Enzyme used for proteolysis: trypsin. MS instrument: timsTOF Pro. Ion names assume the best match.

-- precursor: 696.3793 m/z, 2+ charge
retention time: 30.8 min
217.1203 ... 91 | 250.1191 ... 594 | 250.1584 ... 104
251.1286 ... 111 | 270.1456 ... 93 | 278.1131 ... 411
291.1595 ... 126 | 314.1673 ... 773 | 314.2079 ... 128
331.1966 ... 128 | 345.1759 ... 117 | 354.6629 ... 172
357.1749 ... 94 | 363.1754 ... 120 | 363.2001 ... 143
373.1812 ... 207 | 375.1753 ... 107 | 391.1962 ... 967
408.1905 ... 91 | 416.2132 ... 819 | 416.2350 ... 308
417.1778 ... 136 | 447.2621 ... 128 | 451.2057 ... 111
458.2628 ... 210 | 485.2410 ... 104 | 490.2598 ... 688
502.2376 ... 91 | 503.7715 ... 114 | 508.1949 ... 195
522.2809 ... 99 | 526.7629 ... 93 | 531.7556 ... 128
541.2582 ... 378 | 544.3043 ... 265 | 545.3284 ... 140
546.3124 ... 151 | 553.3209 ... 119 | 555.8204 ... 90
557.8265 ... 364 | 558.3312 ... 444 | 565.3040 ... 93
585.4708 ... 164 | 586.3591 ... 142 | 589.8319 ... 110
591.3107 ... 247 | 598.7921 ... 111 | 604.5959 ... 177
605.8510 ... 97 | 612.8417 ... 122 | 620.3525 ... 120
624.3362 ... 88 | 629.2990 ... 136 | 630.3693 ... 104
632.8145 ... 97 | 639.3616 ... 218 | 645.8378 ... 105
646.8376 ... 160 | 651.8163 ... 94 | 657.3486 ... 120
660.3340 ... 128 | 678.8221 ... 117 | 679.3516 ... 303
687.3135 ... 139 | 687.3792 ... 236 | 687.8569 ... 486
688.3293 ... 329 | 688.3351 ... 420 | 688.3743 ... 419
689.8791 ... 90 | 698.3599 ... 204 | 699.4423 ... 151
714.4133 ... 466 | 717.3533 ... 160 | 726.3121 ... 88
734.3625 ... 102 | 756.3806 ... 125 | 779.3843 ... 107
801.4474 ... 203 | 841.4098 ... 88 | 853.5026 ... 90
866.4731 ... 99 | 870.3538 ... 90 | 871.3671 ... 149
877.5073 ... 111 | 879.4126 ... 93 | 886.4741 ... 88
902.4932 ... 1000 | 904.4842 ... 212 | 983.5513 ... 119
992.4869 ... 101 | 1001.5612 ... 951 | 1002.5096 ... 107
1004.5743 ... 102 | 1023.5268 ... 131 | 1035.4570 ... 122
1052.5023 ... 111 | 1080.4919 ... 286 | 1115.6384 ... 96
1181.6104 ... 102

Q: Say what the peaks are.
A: y4 = 416.2132 | y5 +K = 544.3043 | y7 +GL = 714.4133 | y8 +S = 801.4474 | y9 +T = 902.4932 | y10 +V = 1001.5612 | y11^2 +I = 557.8265 | y12^2 +Y = 639.3616 | b2 +NY = 278.1131 | b3 +I = 391.1962 | b4 +V = 490.2598 | b5 +T = 591.3107 | y10-18 = 983.5513 | b6-18 = 660.3340 | b7-18 = 717.3533 | a2 = 250.1191 | a3 = 363.2001 | parent-18^2 = 687.3792 | int(IVT) = 314.2079 | int(VTSG) = 345.1759 | y11^2 M+1 = 558.3312

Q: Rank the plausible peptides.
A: NYIVTSGLKPGDK (confidence 0.99)

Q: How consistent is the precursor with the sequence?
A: The mass error is -1.1 ppm, as the calculated m/z is 696.3801.

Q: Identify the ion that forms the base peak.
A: That peak, m/z 902.4932, is y9: the last 9 residues (TSGLKPGDK), charge 1+.

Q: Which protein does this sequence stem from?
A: Efflux RND transporter periplasmic adaptor subunit (GKD17_17590, A0A858XQL2), residues 347 to 359 (shared; other genes: 5).

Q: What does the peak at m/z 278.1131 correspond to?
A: That's b2 at m/z 278.1131, in other words the first 2 residues (NY), charge 1+.